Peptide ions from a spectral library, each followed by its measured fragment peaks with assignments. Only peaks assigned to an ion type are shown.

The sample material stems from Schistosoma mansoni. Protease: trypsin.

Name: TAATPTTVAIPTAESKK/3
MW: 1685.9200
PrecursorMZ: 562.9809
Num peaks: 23
129.10 34 y1-H2O
130.09 4 y1-NH3
145.10 37 a2
147.11 8 y1
155.08 3 b2-H2O
171.11 9 internal VA
173.09 35 b2
181.10 8 internal TP-H2O
199.11 8 internal TP
201.12 3 internal TV
244.13 5 b3
362.24 5 y3
399.19 5 internal PTAE
470.26 3 internal PTTVA
486.22 4 internal PTAES
614.31 12 internal PTAESK
626.31 3 b7-H2O
663.37 4 y6
725.38 10 b8-H2O
760.42 100 y7
796.42 4 b9-H2O
873.50 10 y8
944.54 27 y9
P(correct): 0.99

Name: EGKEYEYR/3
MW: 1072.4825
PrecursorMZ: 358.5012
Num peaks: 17
84.04 60 Imm-E-H2O
84.08 40 Imm-K-NH3
102.06 44 a1
112.09 4 Imm-R-NH3
136.08 100 Imm-Y
158.09 15 y1-NH3
175.12 32 y1
186.12 7 internal GK
297.16 10 b3-H2O
321.16 10 y2-NH3
338.18 80 y2
426.20 44 b4-H2O
449.21 48 y3-H2O
467.22 26 y3
589.26 8 b5-H2O
630.29 3 y4
759.33 8 y5
P(correct): 0.99

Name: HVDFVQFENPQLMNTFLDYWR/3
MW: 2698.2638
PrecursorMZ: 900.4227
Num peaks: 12
209.14 14 a2
499.23 19 b4
524.26 40 y3
598.30 31 b5
726.36 46 b6
752.37 24 y5
1000.49 22 y7
1002.48 21 b8
1114.53 65 y8
1116.51 64 b9
1245.57 100 y9
1358.66 47 y10
P(correct): 0.90